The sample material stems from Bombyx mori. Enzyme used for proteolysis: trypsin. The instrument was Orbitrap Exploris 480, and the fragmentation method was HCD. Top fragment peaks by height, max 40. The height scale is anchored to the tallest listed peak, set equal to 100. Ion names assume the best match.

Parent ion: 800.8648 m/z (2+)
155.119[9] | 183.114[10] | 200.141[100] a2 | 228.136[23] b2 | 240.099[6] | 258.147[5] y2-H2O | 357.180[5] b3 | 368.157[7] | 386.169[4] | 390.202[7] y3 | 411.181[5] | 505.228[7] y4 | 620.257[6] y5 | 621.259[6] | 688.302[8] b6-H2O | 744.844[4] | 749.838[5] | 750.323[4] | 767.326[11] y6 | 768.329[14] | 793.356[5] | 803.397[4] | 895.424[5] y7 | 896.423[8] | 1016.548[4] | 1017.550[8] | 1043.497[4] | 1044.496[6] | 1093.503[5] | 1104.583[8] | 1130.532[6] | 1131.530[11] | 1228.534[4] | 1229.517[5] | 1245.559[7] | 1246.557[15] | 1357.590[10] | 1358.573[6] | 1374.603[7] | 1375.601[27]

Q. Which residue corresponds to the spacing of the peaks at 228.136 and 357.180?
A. Observed difference: 129.044. Matching residue: glutamate (E). Residue mass: 129.043.

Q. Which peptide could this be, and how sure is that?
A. NIEDSFKFDDNEK 99%